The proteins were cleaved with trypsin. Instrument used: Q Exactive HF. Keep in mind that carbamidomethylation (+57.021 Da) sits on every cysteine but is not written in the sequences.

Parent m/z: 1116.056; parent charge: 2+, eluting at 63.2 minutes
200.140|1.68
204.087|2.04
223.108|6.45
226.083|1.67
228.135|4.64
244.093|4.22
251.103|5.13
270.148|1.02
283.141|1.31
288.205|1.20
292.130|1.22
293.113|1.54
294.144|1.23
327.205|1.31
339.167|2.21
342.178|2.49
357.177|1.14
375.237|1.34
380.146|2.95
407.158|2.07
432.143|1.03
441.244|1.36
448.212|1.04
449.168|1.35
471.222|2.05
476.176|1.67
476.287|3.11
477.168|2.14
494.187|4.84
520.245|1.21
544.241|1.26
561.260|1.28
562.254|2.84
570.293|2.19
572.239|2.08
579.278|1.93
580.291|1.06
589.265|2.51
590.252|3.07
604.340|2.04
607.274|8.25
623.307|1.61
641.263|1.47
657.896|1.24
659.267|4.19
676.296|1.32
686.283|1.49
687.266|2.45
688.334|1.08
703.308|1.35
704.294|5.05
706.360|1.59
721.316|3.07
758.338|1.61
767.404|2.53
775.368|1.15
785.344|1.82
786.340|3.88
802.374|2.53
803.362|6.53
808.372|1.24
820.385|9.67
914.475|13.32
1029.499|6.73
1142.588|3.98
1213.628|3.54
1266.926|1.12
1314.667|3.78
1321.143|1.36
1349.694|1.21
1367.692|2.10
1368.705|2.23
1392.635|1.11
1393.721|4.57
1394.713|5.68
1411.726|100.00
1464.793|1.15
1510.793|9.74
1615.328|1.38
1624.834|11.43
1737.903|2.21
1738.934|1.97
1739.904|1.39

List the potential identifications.
SYENLNVPTALDFYQTSLR 99%

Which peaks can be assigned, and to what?
y2 288.205; y3 375.237; y4 476.287; y5 604.340; y6 767.404; y7 914.475; y8 1029.499; y9 1142.588; y10 1213.628; y11 1314.667; y12 1411.726; y12++ 706.360; y13 1510.793; y14 1624.834; y15 1737.903; b2 251.103; b3 380.146; b4 494.187; b5 607.274; b6 721.316; b7 820.385; y12-H2O 1393.721; y12-NH3 1394.713; b4-H2O 476.176; b4-NH3 477.168; b5-H2O 589.265; b5-NH3 590.252; b6-H2O 703.308; b6-NH3 704.294; b7-H2O 802.374; b7-NH3 803.362; a2 223.108; a5 579.278; internal-NL-CO 200.140; internal-EN-H2O 226.083; internal-NL 228.135; internal-EN 244.093; internal-PTA 270.148; internal-YQ 292.130; internal-YE 293.113; internal-LNV 327.205; internal-ENL-H2O 339.167; internal-NLN 342.178; internal-ENL 357.177; internal-YEN 407.158; internal-NLNV 441.244; internal-ENLN 471.222